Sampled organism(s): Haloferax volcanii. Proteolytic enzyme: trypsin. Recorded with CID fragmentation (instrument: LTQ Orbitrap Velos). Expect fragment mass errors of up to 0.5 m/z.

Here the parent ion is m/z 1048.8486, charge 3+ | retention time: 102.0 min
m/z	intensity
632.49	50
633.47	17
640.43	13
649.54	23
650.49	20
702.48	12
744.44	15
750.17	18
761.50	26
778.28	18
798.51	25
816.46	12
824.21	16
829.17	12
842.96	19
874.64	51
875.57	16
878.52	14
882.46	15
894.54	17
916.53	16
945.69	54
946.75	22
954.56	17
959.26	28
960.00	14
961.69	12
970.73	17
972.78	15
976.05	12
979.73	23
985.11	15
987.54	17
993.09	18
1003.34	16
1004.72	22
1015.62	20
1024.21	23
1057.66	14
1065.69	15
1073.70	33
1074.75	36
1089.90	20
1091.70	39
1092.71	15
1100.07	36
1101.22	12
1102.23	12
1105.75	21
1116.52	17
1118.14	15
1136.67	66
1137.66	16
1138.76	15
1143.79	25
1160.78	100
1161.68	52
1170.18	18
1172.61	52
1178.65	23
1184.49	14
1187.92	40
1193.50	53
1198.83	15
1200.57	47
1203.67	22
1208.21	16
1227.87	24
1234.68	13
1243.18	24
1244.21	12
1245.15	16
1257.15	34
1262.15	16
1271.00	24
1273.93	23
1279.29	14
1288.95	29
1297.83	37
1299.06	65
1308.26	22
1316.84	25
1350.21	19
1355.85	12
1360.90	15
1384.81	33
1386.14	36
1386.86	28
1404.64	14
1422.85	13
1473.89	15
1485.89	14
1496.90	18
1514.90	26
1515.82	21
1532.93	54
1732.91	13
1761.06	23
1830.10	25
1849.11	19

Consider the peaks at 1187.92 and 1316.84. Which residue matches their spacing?
The peaks are 128.92 apart, matching glutamate (E) with residue mass 129.04.

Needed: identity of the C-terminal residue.
The residue is arginine (R).

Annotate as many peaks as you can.
632.49 [y5]; 761.50 [y6 +E]; 874.64 [y7 +L]; 945.69 [y8 +A]; 1073.70 [y9 +Q]; 1160.78 [y10 +S]; 1297.83 [y11 +H]; 649.54 [y11²⁺]; 1384.81 [y12 +S]; 979.73 [y17²⁺]; 1074.75 [b10]; 1187.92 [b11 +L]; 1316.84 [b12 +E]; 702.48 [b13²⁺ +S]; 1532.93 [b14 +E]; 1761.06 [b16 +VE]; 993.09 [b18²⁺ +SH]; 1257.15 [b23²⁺]; 1485.89 [b27²⁺]; 1496.90 [y13-NH3]; 1057.66 [b10-NH3]; 1386.86 [b13-NH3]; 1514.90 [b14-H2O]; 1091.70 [b20-H2O²⁺]; 633.47 [y5+i]; 875.57 [y7+i]; 946.75 [y8+i]; 1161.68 [y10+i]; 1515.82 [b14-H2O+i]

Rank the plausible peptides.
LSTLEDRTSALESEVESHSQALETLNER (99%)

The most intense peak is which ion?
At m/z 1160.78: y10, corresponding to the last 10 residues (SQALETLNER), charge 1+.

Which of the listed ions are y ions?
y5, y6, y7, y8, y9, y10, y11, y12 and y17.

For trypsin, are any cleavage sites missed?
Yes; the enzyme missed 1, after R7.